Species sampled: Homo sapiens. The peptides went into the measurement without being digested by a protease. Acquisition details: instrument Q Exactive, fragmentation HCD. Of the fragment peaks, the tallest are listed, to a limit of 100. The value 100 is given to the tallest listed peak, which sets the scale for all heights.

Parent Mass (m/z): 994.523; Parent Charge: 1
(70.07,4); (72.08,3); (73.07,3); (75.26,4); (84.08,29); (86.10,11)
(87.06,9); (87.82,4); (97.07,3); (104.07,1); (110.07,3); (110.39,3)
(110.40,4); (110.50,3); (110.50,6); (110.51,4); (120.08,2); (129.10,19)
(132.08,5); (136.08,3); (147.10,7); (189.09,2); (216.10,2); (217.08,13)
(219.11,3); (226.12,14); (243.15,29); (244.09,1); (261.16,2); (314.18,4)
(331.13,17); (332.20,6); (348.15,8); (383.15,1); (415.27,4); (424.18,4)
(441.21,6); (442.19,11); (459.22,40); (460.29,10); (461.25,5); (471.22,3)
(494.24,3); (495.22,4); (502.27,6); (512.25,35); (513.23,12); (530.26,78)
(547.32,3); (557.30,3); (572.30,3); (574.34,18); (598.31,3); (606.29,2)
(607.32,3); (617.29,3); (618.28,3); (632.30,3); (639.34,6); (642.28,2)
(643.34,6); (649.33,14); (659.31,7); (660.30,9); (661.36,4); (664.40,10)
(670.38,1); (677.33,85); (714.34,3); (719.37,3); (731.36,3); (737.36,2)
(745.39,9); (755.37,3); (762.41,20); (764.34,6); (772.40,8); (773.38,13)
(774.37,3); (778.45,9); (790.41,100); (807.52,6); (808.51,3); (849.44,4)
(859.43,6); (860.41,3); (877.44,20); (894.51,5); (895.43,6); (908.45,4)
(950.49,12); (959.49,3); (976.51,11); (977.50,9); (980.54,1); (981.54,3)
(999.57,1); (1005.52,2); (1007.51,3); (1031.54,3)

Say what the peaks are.
664.40 -> y6; 778.45 -> y7 +N; 217.08 -> b2 +SE; 331.13 -> b3 +N; 459.22 -> b4 +K; 530.26 -> b5 +A; 677.33 -> b6 +F; 790.41 -> b7 +I; 877.44 -> b8 +S; 441.21 -> b4-H2O; 442.19 -> b4-NH3; 512.25 -> b5-H2O; 513.23 -> b5-NH3; 659.31 -> b6-H2O; 660.30 -> b6-NH3; 772.40 -> b7-H2O; 773.38 -> b7-NH3; 859.43 -> b8-H2O; 860.41 -> b8-NH3; 189.09 -> a2; 649.33 -> a6; 762.41 -> a7; 976.51 -> parent-H2O; 977.50 -> parent-NH3; 216.10 -> internal EN-CO; 219.11 -> internal AF; 243.15 -> internal NK; 244.09 -> internal EN; 261.16 -> internal FI; 314.18 -> internal NKA; 332.20 -> internal AFI; 460.29 -> internal KAFI; 72.08 -> immonium V; 84.08 -> immonium K-NH3; 86.10 -> immonium L/I; 87.06 -> immonium N; 120.08 -> immonium F

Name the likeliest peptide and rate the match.
  SENKAFISV (secure)

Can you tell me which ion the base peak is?
The ion at m/z 790.41 is b7, corresponding to the first 7 residues (SENKAFI), charge 1+.